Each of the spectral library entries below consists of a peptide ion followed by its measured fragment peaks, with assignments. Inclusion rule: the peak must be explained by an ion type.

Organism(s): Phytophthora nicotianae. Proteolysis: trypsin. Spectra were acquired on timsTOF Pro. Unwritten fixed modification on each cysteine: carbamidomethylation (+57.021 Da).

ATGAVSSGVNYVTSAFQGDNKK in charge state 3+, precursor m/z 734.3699
301.156; 66 (b4)
372.229; 35 (y3-NH3)
382.213; 31 (b5-H2O)
389.250; 16 (y3)
400.220; 40 (b5)
561.303; 34 (y5)
689.357; 35 (y6)
836.432; 63 (y7)
844.415; 16 (b10)
849.410; 17 (y16-NH3^2)
892.426; 18 (y17-H2O^2)
950.978; 20 (y18^2)
986.494; 19 (y19^2)
994.504; 33 (y9)
1007.471; 45 (b11)
1015.009; 16 (y20^2)
1095.546; 133 (y10)
1194.613; 25 (y11)
1357.681; 23 (y12)
1570.785; 20 (y14)
1571.788; 32 (y14 13C)
1696.810; 25 (y16-H2O)
1714.847; 299 (y16)
1784.857; 40 (y17-NH3)
1801.883; 999 (y17)
1900.948; 592 (y18)
1971.980; 73 (y19)
2029.005; 646 (y20)
2130.050; 82 (y21)
Probability correct: 99%

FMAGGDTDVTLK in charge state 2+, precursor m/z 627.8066
251.122; 57 (a2)
279.120; 60 (b2)
350.155; 38 (b3)
361.243; 14 (y3)
460.320; 24 (y4)
488.753; 14 (y10^2)
554.275; 46 (y11^2)
579.231; 11 (b6)
618.802; 39 (prec-H2O^2)
676.395; 43 (y6)
791.409; 19 (y7)
831.410; 11 (y8-NH3)
848.445; 98 (y8)
887.447; 12 (y9-H2O)
905.462; 418 (y9)
976.498; 999 (y10)
1107.533; 99 (y11)
1254.605; 183 (prec)
Probability correct: 99%

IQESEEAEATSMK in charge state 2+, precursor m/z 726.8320
371.196; 31 (b3)
537.270; 22 (y5)
541.744; 12 (y10^2)
570.233; 17 (b5-NH3)
587.265; 31 (b5)
661.277; 56 (y12-H2O^2)
666.306; 34 (y6)
737.345; 66 (y7)
866.396; 116 (y8)
995.430; 35 (y9)
1082.476; 104 (y10)
1211.515; 230 (y11)
1322.547; 12 (y12-NH3)
1339.563; 198 (y12)
1452.661; 999 (prec)
Probability correct: 99%

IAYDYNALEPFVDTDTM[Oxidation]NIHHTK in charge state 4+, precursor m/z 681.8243
385.221; 13 (y3)
459.226; 10 (internal-PFVD)
463.225; 22 (b4)
522.283; 26 (y4)
598.289; 14 (y10-H2O^2)
607.290; 18 (y10^2)
626.283; 14 (b5)
675.300; 17 (internal-PFVDTD)
705.328; 12 (y12-H2O^2)
723.309; 20 (b6-NH3)
740.328; 92 (b6)
749.411; 14 (y6)
794.339; 55 (b7-NH3)
811.367; 186 (b7)
896.447; 24 (y7)
907.421; 16 (b8-NH3)
924.448; 47 (b8)
997.492; 23 (y8)
1053.495; 44 (b9)
1213.568; 13 (y10)
1310.606; 16 (y11-H2O)
1328.599; 119 (y11)
1363.672; 18 (y12-CH4SO)
1427.672; 138 (y12)
1574.741; 107 (y13)
1607.781; 95 (y14-CH4SO)
1653.769; 66 (y14-H2O)
1671.785; 999 (y14)
1782.825; 92 (y15-H2O)
1800.831; 146 (y15)
1913.913; 61 (y16)
1984.945; 27 (y17)
2099.005; 12 (y18)
Probability correct: 99%